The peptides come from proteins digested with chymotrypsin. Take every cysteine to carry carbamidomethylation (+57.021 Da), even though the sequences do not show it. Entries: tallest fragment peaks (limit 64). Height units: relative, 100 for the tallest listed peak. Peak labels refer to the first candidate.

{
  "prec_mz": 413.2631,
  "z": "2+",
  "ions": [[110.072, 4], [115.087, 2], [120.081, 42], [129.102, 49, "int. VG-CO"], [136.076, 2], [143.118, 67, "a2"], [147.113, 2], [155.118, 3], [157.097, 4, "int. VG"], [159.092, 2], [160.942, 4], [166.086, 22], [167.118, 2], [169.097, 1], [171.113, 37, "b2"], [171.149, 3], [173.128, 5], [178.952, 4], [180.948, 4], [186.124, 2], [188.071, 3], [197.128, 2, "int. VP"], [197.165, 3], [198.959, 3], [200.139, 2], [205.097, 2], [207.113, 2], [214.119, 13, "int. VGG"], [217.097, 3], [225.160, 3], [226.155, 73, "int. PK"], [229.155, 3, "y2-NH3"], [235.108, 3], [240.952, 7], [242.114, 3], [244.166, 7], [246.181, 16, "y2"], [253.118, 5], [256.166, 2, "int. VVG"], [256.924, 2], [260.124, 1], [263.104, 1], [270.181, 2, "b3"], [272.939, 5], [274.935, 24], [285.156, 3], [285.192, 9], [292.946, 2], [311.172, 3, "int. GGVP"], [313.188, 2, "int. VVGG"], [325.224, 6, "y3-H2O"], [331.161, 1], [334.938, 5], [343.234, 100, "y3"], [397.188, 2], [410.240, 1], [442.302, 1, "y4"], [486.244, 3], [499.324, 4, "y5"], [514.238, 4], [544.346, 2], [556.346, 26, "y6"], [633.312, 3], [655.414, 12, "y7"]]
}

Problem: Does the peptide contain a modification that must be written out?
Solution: No reportable modification.

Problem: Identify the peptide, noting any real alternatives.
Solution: AVVGGVPKV (99%)

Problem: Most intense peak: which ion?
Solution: m/z 343.234 is due to y3, that is, the last 3 residues (PKV), charge 1+.

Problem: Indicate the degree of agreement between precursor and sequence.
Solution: Theory gives m/z 413.2633; the error is then -0.4 ppm.